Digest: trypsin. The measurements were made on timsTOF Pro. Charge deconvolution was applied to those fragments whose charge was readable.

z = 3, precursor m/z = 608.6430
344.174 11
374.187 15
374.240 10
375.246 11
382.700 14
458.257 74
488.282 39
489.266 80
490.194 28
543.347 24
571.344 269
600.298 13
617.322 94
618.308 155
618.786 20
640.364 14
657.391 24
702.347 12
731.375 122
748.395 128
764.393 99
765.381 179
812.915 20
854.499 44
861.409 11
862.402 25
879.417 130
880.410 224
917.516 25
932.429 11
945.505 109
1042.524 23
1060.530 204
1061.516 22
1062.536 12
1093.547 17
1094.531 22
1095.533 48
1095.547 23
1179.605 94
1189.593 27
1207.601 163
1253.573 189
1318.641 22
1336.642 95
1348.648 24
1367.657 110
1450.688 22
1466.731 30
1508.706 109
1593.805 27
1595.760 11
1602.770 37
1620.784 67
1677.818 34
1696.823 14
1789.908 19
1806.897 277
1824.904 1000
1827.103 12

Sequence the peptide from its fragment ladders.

The precursor appears at m/z 608.6430 with charge 3+; its neutral mass is 1822.907 Da.

Stepping through the y ions from the C-terminus, beginning from water plus a proton (19.018):
y 374.240: +355.222 = a gap (residues unknown)
y 488.282: +114.042 = N
y 617.322: +129.040 = E
y 764.393: +147.071 = F
y 879.417: +115.024 = D
y 1093.547: +214.130 = possibly L/I + T
y 1253.573: +160.026 = C(+57.02)
Delta (MH+ - last y): 570.34 = a gap (residues unknown)

Reading from the N-terminal end, the b series starts at a proton (1.007):
b 458.257: +457.250 = a gap (residues unknown)
b 571.344: +113.087 = L/I
b 731.375: +160.031 = C(+57.02)
b 945.505: +214.130 = possibly L/I + T
b 1060.530: +115.025 = D
b 1207.601: +147.071 = F
b 1336.642: +129.041 = E
b 1450.688: +114.046 = N
b 1620.784: +170.096 = possibly A + V, or G + L/I
b 1677.818: +57.034 = G
Remainder from the last b ion to MH+ minus water: 128.09 = K

Result: [457.250]LC[+57.0215][214.130]DFEN[170.096]GK, incomplete where a mass is shown. Each L may be isoleucine.

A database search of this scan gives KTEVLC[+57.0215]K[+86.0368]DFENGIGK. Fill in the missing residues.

KTEV accounts for the 457.250 gap (calc. 457.254).
K[+86.0368] accounts for the 214.130 gap (calc. 214.132).
GI accounts for the 170.096 gap (calc. 170.106).
The peptide's calculated mass is 1822.913 Da.

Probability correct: 90%
Interpreted peaks:
374.240  y4
488.282  y5 +N
617.322  y6 +E
764.393  y7 +F
382.700  y7(2+)
879.417  y8 +D
1093.547  y9 +K[+86.0368]
1253.573  y10 +C[+57.0215]
458.257  b4
571.344  b5 +L
731.375  b6 +C[+57.0215]
945.505  b7 +K[+86.0368]
1060.530  b8 +D
1207.601  b9 +F
1336.642  b10 +E
1450.688  b11 +N
1620.784  b13 +GI
1677.818  b14 +G
600.298  y6-NH3
374.187  y7-NH3(2+)
861.409  y8-H2O
862.402  y8-NH3
618.786  y10-NH3(2+)
1348.648  y11-H2O
1042.524  b8-H2O
1189.593  b9-H2O
1318.641  b10-H2O
1602.770  b13-H2O
543.347  a5
917.516  a7
1179.605  a9
490.194  int. C[+57.0215]K[+86.0368]D